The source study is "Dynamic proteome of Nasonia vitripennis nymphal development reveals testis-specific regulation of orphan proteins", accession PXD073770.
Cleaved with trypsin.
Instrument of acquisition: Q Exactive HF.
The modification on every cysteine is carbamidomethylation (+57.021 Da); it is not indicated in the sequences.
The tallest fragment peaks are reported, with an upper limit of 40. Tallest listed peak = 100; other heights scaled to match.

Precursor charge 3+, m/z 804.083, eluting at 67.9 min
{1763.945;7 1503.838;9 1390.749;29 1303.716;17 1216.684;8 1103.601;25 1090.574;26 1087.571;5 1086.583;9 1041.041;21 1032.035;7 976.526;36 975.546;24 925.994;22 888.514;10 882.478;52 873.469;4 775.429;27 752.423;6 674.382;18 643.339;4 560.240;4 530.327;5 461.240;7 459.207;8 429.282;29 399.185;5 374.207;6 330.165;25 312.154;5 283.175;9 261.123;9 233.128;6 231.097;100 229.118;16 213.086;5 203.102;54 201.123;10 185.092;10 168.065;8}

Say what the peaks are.
429.282 -> y4+; 530.327 -> y5+ +T; 674.382 -> y7+ +GS; 775.429 -> y8+ +T; 888.514 -> y9+ +L; 975.546 -> y10+ +S; 1103.601 -> y11+ +Q; 1216.684 -> y12+ +I; 1303.716 -> y13+ +S; 1390.749 -> y14+ +S; 1503.838 -> y15+ +L; 752.423 -> y15++; 1763.945 -> y17+ +PY; 882.478 -> y17++; 925.994 -> y18++ +S; 976.526 -> y19++ +T; 1041.041 -> y20++ +E; 1090.574 -> y21++ +V; 231.097 -> b2+ +TE; 330.165 -> b3+ +V; 459.207 -> b4+ +E; 1086.583 -> y11-NH3+; 873.469 -> y17-H2O++; 1032.035 -> y20-H2O++; 213.086 -> b2-H2O+; 312.154 -> b3-H2O+; 203.102 -> a2+; 185.092 -> internal SP; 201.123 -> internal LS; 229.118 -> internal EV; 233.128 -> internal PY-CO; 261.123 -> internal PY; 283.175 -> internal PGK; 374.207 -> internal PYL; 461.240 -> internal SPYL

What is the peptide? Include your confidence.
TEVETSPYLSSIQSLTGSTPGKK
Certainty: 99%

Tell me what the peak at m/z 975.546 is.
m/z: 975.546 | Ion: y10+ | Description: the last 10 residues (SLTGSTPGKK), charge 1+

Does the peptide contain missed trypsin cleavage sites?
1 altogether: after K22.

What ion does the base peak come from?
m/z 231.097: b2+, the first 2 residues (TE), charge 1+.